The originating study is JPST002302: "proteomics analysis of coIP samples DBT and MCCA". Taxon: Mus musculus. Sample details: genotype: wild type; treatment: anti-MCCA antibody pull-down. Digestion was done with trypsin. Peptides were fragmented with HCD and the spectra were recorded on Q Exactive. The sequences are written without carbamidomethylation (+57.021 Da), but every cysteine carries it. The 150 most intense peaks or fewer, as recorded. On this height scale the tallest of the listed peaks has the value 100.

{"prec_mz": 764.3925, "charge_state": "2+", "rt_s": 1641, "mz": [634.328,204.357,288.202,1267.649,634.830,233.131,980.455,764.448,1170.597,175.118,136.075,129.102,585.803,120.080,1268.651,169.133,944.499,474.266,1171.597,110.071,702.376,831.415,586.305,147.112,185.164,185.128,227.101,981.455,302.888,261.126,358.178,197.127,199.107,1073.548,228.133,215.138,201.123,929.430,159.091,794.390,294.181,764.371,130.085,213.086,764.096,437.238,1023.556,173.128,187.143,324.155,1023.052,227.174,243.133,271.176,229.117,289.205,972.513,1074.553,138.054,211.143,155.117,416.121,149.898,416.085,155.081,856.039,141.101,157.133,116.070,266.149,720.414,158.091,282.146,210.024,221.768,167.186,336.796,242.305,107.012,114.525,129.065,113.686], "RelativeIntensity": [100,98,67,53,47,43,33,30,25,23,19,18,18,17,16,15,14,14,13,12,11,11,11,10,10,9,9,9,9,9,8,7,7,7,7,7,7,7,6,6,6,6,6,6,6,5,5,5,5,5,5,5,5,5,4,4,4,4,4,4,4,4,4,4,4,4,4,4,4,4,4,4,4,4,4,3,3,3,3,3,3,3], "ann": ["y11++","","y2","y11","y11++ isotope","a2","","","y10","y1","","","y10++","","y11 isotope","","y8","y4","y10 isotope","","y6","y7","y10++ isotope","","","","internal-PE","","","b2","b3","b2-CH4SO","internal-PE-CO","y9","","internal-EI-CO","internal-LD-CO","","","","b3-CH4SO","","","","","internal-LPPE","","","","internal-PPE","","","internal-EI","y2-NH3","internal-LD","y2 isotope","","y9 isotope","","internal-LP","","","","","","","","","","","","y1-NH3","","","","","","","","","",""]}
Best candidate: M(ox)LPPEIELDADLR
Estimated confidence: 0.90
Not ruled out: -
Mods: oxidation on M1 | Molecular formula: C66H110N16O23S | Calculated mass: 1526.7650 Da | Organism: Mus musculus